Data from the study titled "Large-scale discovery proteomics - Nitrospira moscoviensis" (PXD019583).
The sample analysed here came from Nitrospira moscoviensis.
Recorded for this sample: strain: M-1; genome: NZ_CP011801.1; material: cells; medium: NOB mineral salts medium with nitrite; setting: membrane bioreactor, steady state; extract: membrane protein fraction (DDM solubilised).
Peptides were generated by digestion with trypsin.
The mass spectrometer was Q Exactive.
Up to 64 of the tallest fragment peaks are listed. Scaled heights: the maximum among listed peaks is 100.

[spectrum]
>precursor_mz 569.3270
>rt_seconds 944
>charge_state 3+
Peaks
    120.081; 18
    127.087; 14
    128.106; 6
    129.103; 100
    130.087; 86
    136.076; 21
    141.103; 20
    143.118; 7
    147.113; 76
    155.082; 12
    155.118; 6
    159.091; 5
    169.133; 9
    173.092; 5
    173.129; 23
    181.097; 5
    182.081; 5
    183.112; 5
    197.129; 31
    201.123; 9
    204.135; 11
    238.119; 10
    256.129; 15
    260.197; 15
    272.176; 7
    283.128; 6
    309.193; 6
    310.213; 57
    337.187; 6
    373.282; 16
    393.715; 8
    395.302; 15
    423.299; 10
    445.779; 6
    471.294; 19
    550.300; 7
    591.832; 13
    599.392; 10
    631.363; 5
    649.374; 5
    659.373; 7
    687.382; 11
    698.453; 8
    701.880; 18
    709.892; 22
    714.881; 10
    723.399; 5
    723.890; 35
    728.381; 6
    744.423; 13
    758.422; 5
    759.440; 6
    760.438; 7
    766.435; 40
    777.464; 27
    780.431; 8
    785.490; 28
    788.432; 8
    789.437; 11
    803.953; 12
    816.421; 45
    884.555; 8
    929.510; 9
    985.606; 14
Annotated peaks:
mz,ion
147.11,y1 +K
260.20,y2 +I
777.46,y6
445.78,y7 2+ +L
803.95,y14 2+
201.12,b2 +VT
687.38,b7
816.42,b8 +E
929.51,b9 +L
591.83,b11 2+ +PR
723.89,b13 2+ +YT
780.43,b14 2+ +I
129.10,y1-H2O
130.09,y1-NH3
760.44,y6-NH3
744.42,y13-H2O 2+
183.11,b2-H2O
714.88,b13-H2O 2+
173.13,a2
788.43,a8
136.08,Y immonium
Call: VTTRASAELPRYTIK
Match probability: 0.99
Elemental formula: C75H128N22O23
Theoretical neutral mass: 1704.9523 Da
Precursor mass error: +4.0 ppm
Explained intensity: 50%
Bond coverage: 8 of 14
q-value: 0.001
Taxon: Nitrospira moscoviensis
Observed mass: 1704.959 Da
Residues the ladder does not order: T3-A7, P10-R11, Y12-T13